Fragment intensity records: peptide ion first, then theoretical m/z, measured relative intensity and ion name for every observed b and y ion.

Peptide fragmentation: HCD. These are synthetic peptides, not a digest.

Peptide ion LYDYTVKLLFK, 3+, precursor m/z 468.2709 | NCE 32
```text
1126.651 / 17 <y9>
1011.624 / 33 <y8>
996.540 / 9 <b8>
883.456 / 16 <b7>
848.560 / 100 <y7>
747.513 / 65 <y6>
648.444 / 67 <y5>
645.361 / 49 <y10^2>
563.829 / 59 <y9^2>
520.349 / 44 <y4>
506.315 / 58 <y8^2>
424.784 / 34 <y7^2>
407.265 / 44 <y3>
392.182 / 8 <b3>
324.726 / 9 <y5^2>
294.181 / 72 <y2>
277.155 / 9 <b2>
147.113 / 73 <y1>
```

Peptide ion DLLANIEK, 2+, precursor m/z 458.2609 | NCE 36
```text
687.404 / 82 <y6>
574.320 / 100 <y5>
503.282 / 40 <y4>
389.239 / 37 <y3>
344.205 / 1 <y6^2>
342.202 / 6 <b3>
276.155 / 58 <y2>
229.118 / 71 <b2>
147.113 / 25 <y1>
```

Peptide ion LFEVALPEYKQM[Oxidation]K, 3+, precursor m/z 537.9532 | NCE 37
```text
1123.582 / 7 <y9>
1052.544 / 8 <y8>
939.460 / 100 <y7>
842.408 / 13 <y6>
713.365 / 27 <y5>
611.829 / 2 <y10^2>
562.294 / 3 <y9^2>
560.308 / 2 <b5>
550.302 / 13 <y4>
526.776 / 10 <y8^2>
489.271 / 1 <b4>
470.234 / 85 <y7^2>
422.207 / 11 <y3>
421.707 / 2 <y6^2>
357.186 / 3 <y5^2>
294.148 / 7 <y2>
261.160 / 42 <b2>
147.113 / 8 <y1>
```

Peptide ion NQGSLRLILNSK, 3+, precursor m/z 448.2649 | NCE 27
```text
687.440 / 2 <y6>
614.872 / 11 <y11^2>
574.356 / 4 <y5>
550.843 / 100 <y10^2>
522.332 / 16 <y9^2>
478.816 / 14 <y8^2>
461.272 / 23 <y4>
422.274 / 8 <y7^2>
348.188 / 7 <y3>
243.109 / 8 <b2>
234.145 / 7 <y2>
231.140 / 1 <y4^2>
147.113 / 4 <y1>
```

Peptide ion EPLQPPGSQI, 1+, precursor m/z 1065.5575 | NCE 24
```text
934.463 / 3 <b9>
839.462 / 1 <y8>
806.404 / 2 <b8>
726.378 / 4 <y7>
598.320 / 100 <y6>
565.298 / 2 <b5>
468.245 / 2 <b4>
```

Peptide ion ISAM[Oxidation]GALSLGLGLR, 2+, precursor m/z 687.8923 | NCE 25
```text
1261.693 / 11 <y13>
1200.666 / 4 <b13>
1174.661 / 13 <y12>
1103.624 / 24 <y11>
1087.582 / 2 <b12>
1030.560 / 7 <b11>
956.589 / 94 <y10>
899.567 / 23 <y9>
860.455 / 6 <b9>
828.530 / 87 <y8>
747.371 / 8 <b8>
715.446 / 100 <y7>
660.339 / 23 <b7>
631.350 / 33 <y13^2>
628.414 / 37 <y6>
587.834 / 97 <y12^2>
552.316 / 42 <y11^2>
547.254 / 38 <b6>
515.330 / 57 <y5>
476.217 / 6 <b5>
458.309 / 9 <y4>
419.196 / 28 <b4>
345.224 / 34 <y3>
288.203 / 5 <y2>
272.160 / 11 <b3>
201.123 / 16 <b2>
175.119 / 13 <y1>
```

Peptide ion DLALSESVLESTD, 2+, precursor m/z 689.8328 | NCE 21
```text
1150.547 / 6 <y11>
1144.573 / 12 <b11>
1079.510 / 12 <y10>
1057.541 / 30 <b10>
966.426 / 28 <y9>
928.499 / 35 <b9>
879.394 / 7 <y8>
815.415 / 29 <b8>
750.352 / 18 <y7>
716.346 / 12 <b7>
663.320 / 12 <y6>
629.314 / 16 <b6>
564.251 / 63 <y5>
500.271 / 21 <b5>
451.167 / 35 <y4>
413.239 / 48 <b4>
322.124 / 67 <y3>
300.155 / 100 <b3>
235.092 / 59 <y2>
229.118 / 47 <b2>
134.045 / 9 <y1>
```

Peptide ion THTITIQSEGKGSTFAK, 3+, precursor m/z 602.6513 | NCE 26
```text
1139.569 / 4 <y11>
1011.511 / 12 <y10>
795.436 / 12 <y8>
784.420 / 100 <y15^2>
733.896 / 22 <y14^2>
677.354 / 16 <y13^2>
667.377 / 4 <b6>
626.830 / 4 <y12^2>
610.320 / 8 <y6>
570.288 / 8 <y11^2>
554.293 / 4 <b5>
506.259 / 4 <y10^2>
398.222 / 8 <y8^2>
340.162 / 10 <b3>
239.114 / 57 <b2>
218.150 / 4 <y2>
147.113 / 10 <y1>
```

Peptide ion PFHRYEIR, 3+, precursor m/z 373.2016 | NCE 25
```text
580.309 / 3 <y4>
510.772 / 100 <y7^2>
437.238 / 62 <y6^2>
415.701 / 1 <b6^2>
368.709 / 5 <y5^2>
288.203 / 14 <y2>
245.128 / 3 <b2>
175.119 / 4 <y1>
```